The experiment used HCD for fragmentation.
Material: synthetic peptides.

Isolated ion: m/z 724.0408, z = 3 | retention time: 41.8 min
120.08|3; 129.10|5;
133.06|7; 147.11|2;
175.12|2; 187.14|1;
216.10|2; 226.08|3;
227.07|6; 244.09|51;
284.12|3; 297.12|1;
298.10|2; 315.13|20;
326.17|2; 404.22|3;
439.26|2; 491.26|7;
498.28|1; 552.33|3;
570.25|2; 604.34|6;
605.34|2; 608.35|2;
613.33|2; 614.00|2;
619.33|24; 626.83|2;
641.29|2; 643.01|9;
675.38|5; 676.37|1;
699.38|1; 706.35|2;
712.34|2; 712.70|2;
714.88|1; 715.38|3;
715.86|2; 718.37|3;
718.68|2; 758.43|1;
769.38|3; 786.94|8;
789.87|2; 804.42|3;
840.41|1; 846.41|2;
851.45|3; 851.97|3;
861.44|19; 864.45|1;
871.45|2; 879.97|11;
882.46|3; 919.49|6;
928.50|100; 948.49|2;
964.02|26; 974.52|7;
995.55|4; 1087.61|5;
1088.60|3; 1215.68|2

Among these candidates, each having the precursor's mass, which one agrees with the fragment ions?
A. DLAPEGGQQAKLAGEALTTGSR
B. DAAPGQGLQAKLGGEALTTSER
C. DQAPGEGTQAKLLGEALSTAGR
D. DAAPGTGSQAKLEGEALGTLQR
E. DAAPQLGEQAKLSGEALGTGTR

Pick C, DQAPGEGTQAKLLGEALSTAGR.

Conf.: very high, 99%
Identified fragments: 175.12 (y1), 216.10 (a2), 226.08 (b2-H2O), 227.07 (b2-NH3), 244.09 (b2), 284.12 (internal PGE), 297.12 (b3-H2O), 298.10 (b3-NH3), 315.13 (b3), 404.22 (y4), 491.26 (y5), 570.25 (internal PGEGTQ), 604.34 (y6), 608.35 (y12(2+)), 619.33 (y19(3+)), 643.01 (y20(3+)), 675.38 (y7), 718.37 (prec-NH3(3+)), 758.43 (y15(2+)), 786.94 (y16(2+)), 804.42 (y8), 851.45 (y17(2+)), 861.44 (y9), 871.45 (y18-NH3(2+)), 879.97 (y18(2+)), 919.49 (y19-H2O(2+)), 928.50 (y19(2+)), 964.02 (y20(2+)), 974.52 (y10), 1087.61 (y11)